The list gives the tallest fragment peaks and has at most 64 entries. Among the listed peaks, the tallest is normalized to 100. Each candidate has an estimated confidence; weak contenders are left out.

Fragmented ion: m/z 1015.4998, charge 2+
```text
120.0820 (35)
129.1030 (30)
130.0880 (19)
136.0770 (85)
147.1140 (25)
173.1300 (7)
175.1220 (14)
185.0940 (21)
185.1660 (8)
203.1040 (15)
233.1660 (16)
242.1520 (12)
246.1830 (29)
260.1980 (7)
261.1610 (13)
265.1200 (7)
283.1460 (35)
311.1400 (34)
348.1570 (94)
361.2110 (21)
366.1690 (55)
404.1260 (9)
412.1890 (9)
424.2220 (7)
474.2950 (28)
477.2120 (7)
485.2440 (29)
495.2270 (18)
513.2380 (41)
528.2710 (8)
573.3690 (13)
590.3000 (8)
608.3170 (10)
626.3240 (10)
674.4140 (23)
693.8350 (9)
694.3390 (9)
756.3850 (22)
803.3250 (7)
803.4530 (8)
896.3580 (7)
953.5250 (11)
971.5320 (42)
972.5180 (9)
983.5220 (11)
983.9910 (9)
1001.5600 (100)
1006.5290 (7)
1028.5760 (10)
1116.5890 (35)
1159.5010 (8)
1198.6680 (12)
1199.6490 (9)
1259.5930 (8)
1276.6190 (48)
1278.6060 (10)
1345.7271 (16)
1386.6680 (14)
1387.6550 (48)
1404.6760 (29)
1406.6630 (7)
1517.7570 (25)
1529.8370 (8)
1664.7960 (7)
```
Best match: TTYFIQC(+57.02)DPTETVLDVK
Posterior probability: 0.99
Other possibilities: none close
Modified residues: carbamidomethylation on C7; Chemical formula: C90H140N20O31S; Precursor error: +6.7 ppm; Explained intensity: 80%; Bond coverage: 14 of 16; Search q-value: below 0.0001; Order taken from the database: P9-T10
What each peak is:
120.0820 → imm F
129.1030 → y1-18
130.0880 → y1-17
136.0770 → imm Y
147.1140 → y1
185.0940 → b2-18
203.1040 → b2
233.1660 → internal FI-28
242.1520 → internal IQ
246.1830 → y2
261.1610 → internal FI
265.1200 → internal TY
283.1460 → internal YF-28
311.1400 → internal YF
348.1570 → b3-18
361.2110 → y3
366.1690 → b3
404.1260 → internal QC(+57.02)D
412.1890 → internal TYF
474.2950 → y4
485.2440 → a4
495.2270 → b4-18
513.2380 → b4
528.2710 → internal PTETV
573.3690 → y5
608.3170 → b5-18
626.3240 → b5
674.4140 → y6
693.8350 → y12-18^2+
694.3390 → y12-18^2+ 13C
803.4530 → y7
1001.5600 → y9
1116.5890 → y10
1259.5930 → y11-17
1276.6190 → y11
1386.6680 → y12-18
1387.6550 → y12-17
1404.6760 → y12
1517.7570 → y13

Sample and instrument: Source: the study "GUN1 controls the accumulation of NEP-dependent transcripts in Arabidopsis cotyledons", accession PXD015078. The sample was prepared from Arabidopsis thaliana. Soluble proteins from ground 6 DAS seedlings in HEPES buffer, short SDS-PAGE, in-gel trypsin digestion; nanoLC on a 40 cm C18 column, 60 min gradient, Q Exactive HF DDA (top 30). Recorded for this sample: strain: Col-0; genotype: wild type; material: seedlings (cotyledons); treatment: lincomycin; time: 6 days after sowing; extract: soluble protein fraction. Protein digestion was performed with trypsin.